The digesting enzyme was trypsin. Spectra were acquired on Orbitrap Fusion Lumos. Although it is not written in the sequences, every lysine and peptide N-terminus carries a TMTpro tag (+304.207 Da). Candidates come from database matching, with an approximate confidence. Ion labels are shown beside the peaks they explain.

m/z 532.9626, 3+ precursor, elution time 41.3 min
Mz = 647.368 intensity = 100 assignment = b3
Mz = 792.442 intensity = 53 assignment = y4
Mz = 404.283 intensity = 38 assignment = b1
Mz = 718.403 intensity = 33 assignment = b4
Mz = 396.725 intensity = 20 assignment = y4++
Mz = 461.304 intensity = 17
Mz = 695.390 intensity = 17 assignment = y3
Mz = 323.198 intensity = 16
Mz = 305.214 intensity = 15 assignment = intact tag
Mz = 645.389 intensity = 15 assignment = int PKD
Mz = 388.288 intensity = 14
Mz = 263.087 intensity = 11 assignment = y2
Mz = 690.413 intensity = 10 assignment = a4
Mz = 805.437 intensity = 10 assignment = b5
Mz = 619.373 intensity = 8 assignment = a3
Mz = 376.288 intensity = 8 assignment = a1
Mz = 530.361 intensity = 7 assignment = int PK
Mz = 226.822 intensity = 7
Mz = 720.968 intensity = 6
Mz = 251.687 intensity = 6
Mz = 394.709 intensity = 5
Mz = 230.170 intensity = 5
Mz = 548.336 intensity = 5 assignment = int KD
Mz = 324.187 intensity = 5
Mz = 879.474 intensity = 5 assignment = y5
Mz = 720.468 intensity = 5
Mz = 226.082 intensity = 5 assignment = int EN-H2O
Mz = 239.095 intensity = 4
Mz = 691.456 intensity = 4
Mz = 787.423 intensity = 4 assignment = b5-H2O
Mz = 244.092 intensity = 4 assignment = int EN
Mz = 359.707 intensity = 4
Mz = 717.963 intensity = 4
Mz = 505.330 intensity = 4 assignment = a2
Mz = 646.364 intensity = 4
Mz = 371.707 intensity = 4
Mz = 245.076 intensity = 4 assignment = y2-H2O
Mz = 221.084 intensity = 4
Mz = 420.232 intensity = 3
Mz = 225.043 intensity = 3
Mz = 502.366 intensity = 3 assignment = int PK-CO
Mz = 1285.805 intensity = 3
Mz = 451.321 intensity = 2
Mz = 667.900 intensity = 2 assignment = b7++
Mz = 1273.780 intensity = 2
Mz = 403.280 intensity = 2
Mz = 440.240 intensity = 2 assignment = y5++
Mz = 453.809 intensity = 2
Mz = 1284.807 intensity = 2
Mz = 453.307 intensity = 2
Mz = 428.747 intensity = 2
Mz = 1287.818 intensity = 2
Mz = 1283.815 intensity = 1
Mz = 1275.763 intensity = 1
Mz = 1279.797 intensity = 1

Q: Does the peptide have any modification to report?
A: The answer is no.

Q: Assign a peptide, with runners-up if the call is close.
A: VENASPKDE
Probability: 0.99
Lower-ranked matches: nothing close